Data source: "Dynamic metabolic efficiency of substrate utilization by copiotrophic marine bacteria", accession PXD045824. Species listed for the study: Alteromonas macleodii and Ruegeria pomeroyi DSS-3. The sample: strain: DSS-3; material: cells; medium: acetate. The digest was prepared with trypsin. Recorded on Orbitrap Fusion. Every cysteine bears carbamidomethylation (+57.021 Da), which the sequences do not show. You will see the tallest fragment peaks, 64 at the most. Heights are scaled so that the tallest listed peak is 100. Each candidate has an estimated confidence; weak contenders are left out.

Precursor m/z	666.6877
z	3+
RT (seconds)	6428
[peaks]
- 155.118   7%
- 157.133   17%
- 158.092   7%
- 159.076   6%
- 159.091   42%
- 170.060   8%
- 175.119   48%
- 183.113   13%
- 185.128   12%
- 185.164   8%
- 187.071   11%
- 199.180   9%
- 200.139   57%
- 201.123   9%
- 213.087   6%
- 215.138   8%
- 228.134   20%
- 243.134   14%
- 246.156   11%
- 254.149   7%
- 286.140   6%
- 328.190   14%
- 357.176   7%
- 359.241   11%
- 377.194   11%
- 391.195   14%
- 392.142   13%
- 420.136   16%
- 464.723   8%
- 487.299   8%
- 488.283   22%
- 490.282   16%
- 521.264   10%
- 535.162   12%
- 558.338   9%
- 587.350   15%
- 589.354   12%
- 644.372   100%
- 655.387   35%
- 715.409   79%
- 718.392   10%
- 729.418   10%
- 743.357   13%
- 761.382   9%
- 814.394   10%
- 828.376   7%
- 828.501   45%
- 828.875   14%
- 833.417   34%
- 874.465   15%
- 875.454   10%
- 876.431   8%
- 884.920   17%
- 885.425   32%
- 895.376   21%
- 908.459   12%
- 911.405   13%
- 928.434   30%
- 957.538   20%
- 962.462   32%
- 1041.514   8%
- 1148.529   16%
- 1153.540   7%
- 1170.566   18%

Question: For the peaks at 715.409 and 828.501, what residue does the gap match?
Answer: The difference is 113.092, which corresponds to leucine or isoleucine (L/I), residue mass 113.084.

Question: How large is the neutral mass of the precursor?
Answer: The m/z less the proton mass (1.00728), all multiplied by 3, is 1997.041 Da.

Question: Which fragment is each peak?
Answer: 157.133 = int LA-CO, 158.092 = y1-NH3, 159.076 = a2, 175.119 = y1, 185.128 = int LA, 187.071 = b2, 200.139 = int KA, 215.138 = int LE-CO, 228.134 = int NL, 243.134 = int LE, 246.156 = y2, 286.140 = int GVE, 357.176 = int NLE, 359.241 = y3, 464.723 = b9^2, 488.283 = y4, 521.264 = b10^2, 587.350 = y5, 644.372 = y6, 715.409 = y7, 743.357 = b7, 814.394 = b8, 828.501 = y8, 911.405 = b9-NH3, 928.434 = b9, 957.538 = y9, 1041.514 = b10, 1153.540 = b11-NH3, 1170.566 = b11

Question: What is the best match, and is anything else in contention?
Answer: ADLDKAEANLELAGVELAR, 99%

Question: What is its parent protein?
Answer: Efflux transporter, RND family, MFP subunit (SPO1398, Q5LTL6, Ruegeria pomeroyi), residues 145 to 163.

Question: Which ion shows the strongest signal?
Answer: m/z 644.372 = y6; the last 6 residues (GVELAR), charge 1+.